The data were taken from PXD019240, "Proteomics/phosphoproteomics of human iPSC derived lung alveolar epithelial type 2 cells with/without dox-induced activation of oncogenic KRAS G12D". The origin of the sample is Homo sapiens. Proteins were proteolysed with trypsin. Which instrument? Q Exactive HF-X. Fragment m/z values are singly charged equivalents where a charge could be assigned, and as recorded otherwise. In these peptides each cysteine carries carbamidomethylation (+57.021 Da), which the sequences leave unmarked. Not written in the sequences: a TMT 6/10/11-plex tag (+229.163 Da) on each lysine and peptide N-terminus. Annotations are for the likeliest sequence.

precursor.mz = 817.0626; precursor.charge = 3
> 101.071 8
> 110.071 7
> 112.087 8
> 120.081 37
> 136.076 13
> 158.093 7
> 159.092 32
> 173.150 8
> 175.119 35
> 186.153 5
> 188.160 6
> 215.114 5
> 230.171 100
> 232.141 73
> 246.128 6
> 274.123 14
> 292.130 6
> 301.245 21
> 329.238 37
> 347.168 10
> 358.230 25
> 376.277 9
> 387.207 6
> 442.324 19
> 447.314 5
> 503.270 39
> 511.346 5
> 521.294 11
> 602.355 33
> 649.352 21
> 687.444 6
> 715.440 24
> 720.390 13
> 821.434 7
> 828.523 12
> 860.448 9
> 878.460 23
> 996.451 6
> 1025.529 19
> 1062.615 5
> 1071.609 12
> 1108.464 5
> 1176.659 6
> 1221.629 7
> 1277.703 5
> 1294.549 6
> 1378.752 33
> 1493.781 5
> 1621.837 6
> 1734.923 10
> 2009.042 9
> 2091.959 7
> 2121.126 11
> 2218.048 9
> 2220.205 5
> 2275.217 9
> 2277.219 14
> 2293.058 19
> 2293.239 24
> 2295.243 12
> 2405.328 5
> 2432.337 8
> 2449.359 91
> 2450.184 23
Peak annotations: 175.119 is y1 +R, 232.141 is y2 +G, 347.168 is y3 +D, 503.270 is y4 +R, 996.451 is y8, 2091.959 is y17, 358.230 is b1 +Q, 521.294 is b2 +Y, 649.352 is b3 +Q, 720.390 is b4 +A, 821.434 is b5 +T, 878.460 is b6 +G, 1025.529 is b7 +F, 2218.048 is b16, 158.093 is y1-NH3, 215.114 is y2-NH3, 1108.464 is y9-NH3, 1294.549 is y10-NH3, 860.448 is b6-H2O, 101.071 is imm. Q, 112.087 is imm. R-NH3, 120.081 is imm. F, 136.076 is imm. Y, 159.092 is imm. W, 230.171 is tag ion
Suggested sequence: QYQATGFLWEQYSDRDGR
Chance of being right: 0.99
Modifications: only the fixed ones
Monoisotopic mass: 2448.1661 Da
Mass error: -0.1 ppm
Intensity explained: 49%
Bond coverage: 12 of 17
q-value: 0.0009
Protein: Mannosyl-oligosaccharide glucosidase (MOGS, Q13724)
Organism: Homo sapiens
Stretches of unproven order: L8-E10, Q11-D14